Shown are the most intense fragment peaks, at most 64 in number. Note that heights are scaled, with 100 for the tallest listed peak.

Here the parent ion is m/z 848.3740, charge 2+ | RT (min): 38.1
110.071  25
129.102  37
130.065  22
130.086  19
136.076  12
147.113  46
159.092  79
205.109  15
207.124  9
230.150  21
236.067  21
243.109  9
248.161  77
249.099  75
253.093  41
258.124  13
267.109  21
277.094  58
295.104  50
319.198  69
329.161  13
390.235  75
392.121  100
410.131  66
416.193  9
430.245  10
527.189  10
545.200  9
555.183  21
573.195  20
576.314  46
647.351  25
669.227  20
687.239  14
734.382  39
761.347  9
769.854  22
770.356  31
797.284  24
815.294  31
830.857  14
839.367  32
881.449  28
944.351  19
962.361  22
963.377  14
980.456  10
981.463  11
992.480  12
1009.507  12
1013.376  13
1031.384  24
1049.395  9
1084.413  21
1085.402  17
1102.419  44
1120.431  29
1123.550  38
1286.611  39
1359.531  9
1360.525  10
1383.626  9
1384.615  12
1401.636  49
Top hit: [+42.0106]-DHDYNQFSAWAATK
Reliability: very likely, 90%
Close rivals: none
Mods: acetylation on the N-terminus
Theoretical neutral mass: 1694.7325 Da
Explained intensity: 86%
Bonds covered: 13 of 13
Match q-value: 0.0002
Order taken from the database: none
Peaks accounted for: Imm-H = 110.071, y(1)-H2O = 129.102, y(1)-NH3 = 130.086, Imm-Y = 136.076, y(1) = 147.113, Imm-W = 159.092, y(2)-H2O = 230.150, int. NQ = 243.109, y(2) = 248.161, int. HD = 253.093, int. AW = 258.124, a(2) = 267.109, b(2)-H2O = 277.094, b(2) = 295.104, y(3) = 319.198, int. AWA = 329.161, y(4) = 390.235, b(3)-H2O = 392.121, b(3) = 410.131, int. SAWA = 416.193, a(4) = 545.200, b(4)-H2O = 555.183, b(4) = 573.195, y(5) = 576.314, y(6) = 647.351, b(5)-H2O = 669.227, b(5) = 687.239, y(7) = 734.382, y(13)-NH3++ = 761.347, y(13)++ = 769.854, y(13)++ iso1 = 770.356, b(6)-H2O = 797.284, b(6) = 815.294, parent-H2O++ = 839.367, y(8) = 881.449, b(7)-H2O = 944.351, b(7) = 962.361, y(9)-NH3 = 992.480, y(9) = 1009.507, b(8)-H2O = 1031.384, b(8) = 1049.395, b(9)-H2O = 1102.419, b(9) = 1120.431, y(10) = 1123.550, y(11) = 1286.611, b(11)-H2O = 1359.531, b(11)-NH3 = 1360.525, y(12)-H2O = 1383.626, y(12)-NH3 = 1384.615, y(12) = 1401.636

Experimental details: Organism of origin: Prevotella intermedia ATCC 25611 = DSM 20706. Sample details: strain: ATCC 25611. Digestion: trypsin. Run on Orbitrap Fusion Lumos.